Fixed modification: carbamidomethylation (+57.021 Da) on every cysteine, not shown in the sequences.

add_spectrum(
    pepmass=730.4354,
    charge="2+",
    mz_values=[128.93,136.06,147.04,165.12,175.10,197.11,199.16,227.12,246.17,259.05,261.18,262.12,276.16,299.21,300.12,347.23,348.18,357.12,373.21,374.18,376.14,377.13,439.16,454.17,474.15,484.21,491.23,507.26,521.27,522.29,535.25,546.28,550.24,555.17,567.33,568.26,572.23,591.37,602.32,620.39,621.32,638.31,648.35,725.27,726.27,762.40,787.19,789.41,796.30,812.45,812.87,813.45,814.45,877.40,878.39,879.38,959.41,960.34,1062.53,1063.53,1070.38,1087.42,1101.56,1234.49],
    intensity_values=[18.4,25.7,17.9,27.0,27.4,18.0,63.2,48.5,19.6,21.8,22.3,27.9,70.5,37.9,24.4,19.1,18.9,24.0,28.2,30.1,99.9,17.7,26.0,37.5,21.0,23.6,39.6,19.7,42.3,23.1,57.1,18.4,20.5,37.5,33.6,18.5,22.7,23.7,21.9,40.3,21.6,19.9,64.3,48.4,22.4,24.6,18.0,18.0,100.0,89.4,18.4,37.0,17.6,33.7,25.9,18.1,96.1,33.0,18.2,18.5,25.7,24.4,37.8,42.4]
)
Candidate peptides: {"GLQVHLPLNEIVK": "near certain"}
Molecular formula: C67H114N18O18
Intensity explained: 20%
Cleavages seen: 9 of 12
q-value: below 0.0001
Protein's organism: Trichodesmium erythraeum
Order not fixed by the main ion series: G1-Q3, N9-E10
Annotation: 147.04 is y1, 246.17 is y2, 299.21 is b3, 373.21 is b7(2+), 507.26 is a5, 535.25 is b5, 602.32 is y5, 648.35 is b6, 812.45 is y7, 1062.53 is y9, 1101.56 is b10

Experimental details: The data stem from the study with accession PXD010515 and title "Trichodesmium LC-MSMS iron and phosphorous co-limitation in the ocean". This one is from Trichodesmium erythraeum IMS101. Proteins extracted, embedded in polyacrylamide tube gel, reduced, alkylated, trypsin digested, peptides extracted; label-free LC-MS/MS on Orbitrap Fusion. Conditions of this sample: strain: IMS101. The protein sample was treated with trypsin for digestion. Acquisition instrument: Orbitrap Fusion. Expect fragment mass errors of up to 0.5 m/z.